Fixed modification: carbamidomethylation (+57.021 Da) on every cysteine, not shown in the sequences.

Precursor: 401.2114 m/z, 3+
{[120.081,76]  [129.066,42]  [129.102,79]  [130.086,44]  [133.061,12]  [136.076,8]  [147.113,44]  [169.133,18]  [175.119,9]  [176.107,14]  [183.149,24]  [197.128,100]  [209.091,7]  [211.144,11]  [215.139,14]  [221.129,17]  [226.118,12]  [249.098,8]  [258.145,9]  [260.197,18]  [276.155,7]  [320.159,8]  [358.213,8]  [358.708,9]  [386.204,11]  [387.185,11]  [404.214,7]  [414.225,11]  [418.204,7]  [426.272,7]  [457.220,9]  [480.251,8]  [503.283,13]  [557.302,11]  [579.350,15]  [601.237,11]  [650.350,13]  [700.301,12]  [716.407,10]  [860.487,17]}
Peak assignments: 147.113 = y1, 260.197 = y2, 579.350 = y5, 716.407 = y6, 358.708 = y6^2+, 480.251 = y8^2+, 129.102 = y1-18, 130.086 = y1-17, 414.225 = y7-17^2+, 215.139 = a2, 320.159 = internal GYV, 457.220 = internal HGYV, 136.076 = immonium Y
Ranking:
  EIDQHGYVIK 99%
PTMs: none
Formula: C54H84N14O17
Theoretical neutral mass: 1200.6139 Da
Share of listed intensity explained: 36%
Bond coverage: 5 of 9
Neutral mass: 1200.612 Da
Order not shown by the fragments: E1-I2, D3-Q4, G6-V8

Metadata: Digest: trypsin. Mass spectrometer: Q Exactive. Fragmentation method: HCD.